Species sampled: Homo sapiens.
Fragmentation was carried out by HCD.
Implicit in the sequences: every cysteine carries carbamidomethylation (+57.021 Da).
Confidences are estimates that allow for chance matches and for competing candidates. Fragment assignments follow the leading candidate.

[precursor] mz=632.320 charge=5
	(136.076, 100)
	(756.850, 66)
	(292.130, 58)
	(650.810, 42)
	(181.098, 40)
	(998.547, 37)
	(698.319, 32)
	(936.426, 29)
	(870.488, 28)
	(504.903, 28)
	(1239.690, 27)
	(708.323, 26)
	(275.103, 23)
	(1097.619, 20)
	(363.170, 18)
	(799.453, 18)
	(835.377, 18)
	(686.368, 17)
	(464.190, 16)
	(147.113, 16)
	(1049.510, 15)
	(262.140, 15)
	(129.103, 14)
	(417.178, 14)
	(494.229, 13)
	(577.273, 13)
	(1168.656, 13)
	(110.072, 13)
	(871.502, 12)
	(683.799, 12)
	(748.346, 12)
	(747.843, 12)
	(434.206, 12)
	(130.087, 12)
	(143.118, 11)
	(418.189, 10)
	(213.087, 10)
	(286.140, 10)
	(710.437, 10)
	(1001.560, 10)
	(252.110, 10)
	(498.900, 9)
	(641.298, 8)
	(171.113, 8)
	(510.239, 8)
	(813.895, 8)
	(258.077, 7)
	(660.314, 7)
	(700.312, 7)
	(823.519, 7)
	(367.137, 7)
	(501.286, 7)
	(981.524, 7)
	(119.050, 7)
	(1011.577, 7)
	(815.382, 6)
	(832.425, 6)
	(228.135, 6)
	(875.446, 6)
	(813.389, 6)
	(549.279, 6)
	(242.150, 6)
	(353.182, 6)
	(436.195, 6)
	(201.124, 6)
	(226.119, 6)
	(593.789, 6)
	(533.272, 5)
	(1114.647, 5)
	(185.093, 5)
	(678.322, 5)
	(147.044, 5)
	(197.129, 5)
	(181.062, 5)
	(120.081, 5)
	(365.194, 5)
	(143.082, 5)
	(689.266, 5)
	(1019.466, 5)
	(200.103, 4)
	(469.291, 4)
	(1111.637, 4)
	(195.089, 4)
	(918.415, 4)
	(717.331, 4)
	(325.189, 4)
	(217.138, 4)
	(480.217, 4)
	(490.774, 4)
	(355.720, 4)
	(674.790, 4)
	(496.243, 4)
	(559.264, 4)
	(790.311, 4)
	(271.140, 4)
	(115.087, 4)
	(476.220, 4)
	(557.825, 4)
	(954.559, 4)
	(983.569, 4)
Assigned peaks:
Imm-H: 110.07
Imm-F: 120.08
y(1)-18: 129.10
y(1)-17: 130.09
y(1): 147.11
internal-GGH: 252.11
y(2): 262.14
internal-GLD: 286.14
internal-GGHL: 365.19
internal-DGGH: 367.14
internal-MGLD: 417.18
y(7)^2: 418.19
y(12)^3: 434.21
internal-PDGGH: 464.19
y(4)-18: 476.22
y(4): 494.23
y(14)^3: 504.90
internal-PDGGHL: 577.27
y(10)^2: 593.79
y(5): 641.30
y(12)^2: 650.81
y(6): 698.32
y(13)^2: 708.32
y(14)-18^2: 747.84
y(14)-18^2+i: 748.35
y(14)^2: 756.85
y(15)^2: 813.39
y(15)^2+i: 813.90
y(7): 835.38
y(8)-18: 918.42
y(8): 936.43
y(9): 1049.51
Candidate: [+42.0106]-TALVEPHGRIMGLDLPDGGHLTHGFMTDK (90%)
Mods: acetylation on the N-terminus; Chemical formula: C138H217N39O42S2; Explained intensity: 40%; Backbone bonds with an ion: 13 of 28; Organism: Homo sapiens; Measured neutral mass: 3156.564 Da; Residues the ladder does not order: T1-D14, M26-T27